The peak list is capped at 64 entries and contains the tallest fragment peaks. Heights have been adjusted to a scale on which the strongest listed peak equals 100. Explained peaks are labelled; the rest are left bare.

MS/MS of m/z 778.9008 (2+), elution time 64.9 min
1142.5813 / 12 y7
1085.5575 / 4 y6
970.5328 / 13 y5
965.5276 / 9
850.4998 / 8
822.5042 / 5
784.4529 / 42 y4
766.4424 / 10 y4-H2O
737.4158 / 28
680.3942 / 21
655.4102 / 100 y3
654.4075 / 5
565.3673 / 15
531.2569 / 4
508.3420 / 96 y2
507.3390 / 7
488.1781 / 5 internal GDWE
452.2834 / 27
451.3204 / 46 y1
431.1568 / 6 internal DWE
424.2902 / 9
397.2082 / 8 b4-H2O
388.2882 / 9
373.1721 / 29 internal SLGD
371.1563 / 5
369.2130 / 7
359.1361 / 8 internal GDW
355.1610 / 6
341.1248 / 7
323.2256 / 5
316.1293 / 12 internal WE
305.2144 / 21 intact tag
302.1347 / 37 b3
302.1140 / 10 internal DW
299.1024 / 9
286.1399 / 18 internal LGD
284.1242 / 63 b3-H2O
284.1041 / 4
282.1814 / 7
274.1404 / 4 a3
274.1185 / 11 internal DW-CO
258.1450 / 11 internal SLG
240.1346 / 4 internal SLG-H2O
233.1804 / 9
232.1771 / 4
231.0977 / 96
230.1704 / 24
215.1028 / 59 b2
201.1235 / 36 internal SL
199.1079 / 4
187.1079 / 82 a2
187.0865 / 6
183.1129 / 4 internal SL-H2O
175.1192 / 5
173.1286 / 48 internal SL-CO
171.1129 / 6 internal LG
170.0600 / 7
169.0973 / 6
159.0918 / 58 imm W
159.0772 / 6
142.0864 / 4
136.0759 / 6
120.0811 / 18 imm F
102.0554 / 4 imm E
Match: DVSLGDWEFGK[TMTpro]
Assignment confidence: almost certain, 99%
Formula: C65[13C]7H106N14[15N]2O22
Explained intensity: 70%
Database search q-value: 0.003
Precursor neutral mass: 1555.787 Da
Stretches of unproven order: D1-V2

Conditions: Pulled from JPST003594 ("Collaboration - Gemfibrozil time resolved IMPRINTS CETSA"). Sample source (organism): Homo sapiens. The sample: strain: PC3; fraction: 5. The proteins had been digested by trypsin. The mass spectrometer used was Q Exactive, with HCD as the fragmentation method.